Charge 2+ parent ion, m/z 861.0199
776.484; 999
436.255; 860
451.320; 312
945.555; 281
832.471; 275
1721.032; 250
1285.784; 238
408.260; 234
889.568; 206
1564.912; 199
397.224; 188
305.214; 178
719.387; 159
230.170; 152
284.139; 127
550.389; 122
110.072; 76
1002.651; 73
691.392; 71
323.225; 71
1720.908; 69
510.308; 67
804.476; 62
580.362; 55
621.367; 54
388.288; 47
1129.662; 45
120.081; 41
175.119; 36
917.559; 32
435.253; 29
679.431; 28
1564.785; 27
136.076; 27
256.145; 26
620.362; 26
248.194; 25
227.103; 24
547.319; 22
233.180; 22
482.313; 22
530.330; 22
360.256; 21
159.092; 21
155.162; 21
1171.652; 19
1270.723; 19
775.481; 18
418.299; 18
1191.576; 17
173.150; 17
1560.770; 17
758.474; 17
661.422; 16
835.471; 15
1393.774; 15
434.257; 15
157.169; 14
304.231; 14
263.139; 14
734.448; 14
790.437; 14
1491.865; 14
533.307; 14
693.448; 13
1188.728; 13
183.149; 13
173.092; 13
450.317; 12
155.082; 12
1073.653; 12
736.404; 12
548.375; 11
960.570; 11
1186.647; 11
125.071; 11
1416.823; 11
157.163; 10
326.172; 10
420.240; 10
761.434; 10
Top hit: [+304.2071]-MPWLLPEVK[+304.2071]
Estimated confidence: confident, 99%
PTMs: a TMTpro tag on the N-terminus and a TMTpro tag on K9
Monoisotopic mass: 1720.0243 Da
Intensity explained: 77%
Bonds covered: 8 of 8
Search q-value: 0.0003
Protein: Serine/threonine-protein kinase SBK2-like (LOC103057682, A0A9F2WBL7)
Location: 309-317
Protein's organism: Python bivittatus
Neutral mass: 1720.025 Da
Fragment annotation:
immonium W	159.092
PE internal	227.103
PW-CO internal	256.145
PW internal	284.139
tag ion	305.214
PEV internal	326.172
PWL internal	397.224
a1	408.260
b1	436.255
y1	451.320
PWLL internal	510.308
b2	533.307
y2	550.389
y3-H2O	661.422
y3	679.431
a3	691.392
b3	719.387
PWLLPE internal	736.404
y4-H2O	758.474
y4	776.484
a4	804.476
b4	832.471
y5	889.568
a5	917.559
b5	945.555
y6	1002.651
b7	1171.652
y7	1188.728
b8	1270.723
y8	1285.784
precursor	1721.032

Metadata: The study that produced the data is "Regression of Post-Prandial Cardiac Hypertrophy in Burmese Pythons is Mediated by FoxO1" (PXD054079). Biological source: Python bivittatus. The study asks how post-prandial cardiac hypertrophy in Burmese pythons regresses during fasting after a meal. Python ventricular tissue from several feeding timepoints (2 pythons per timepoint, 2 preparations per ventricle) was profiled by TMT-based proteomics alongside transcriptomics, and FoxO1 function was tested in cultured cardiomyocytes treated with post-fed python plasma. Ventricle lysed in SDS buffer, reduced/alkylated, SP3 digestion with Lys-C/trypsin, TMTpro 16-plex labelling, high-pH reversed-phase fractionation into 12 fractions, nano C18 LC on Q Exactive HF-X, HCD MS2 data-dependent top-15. Experimental condition: material: heart ventricle tissue; mixed: pooled feeding timepoints (TMT multiplex). Digestion enzyme: trypsin. Run on Q Exactive HF-X. The peak lists were processed by MaxQuant, which moves fragments of known charge to their 1+ m/z.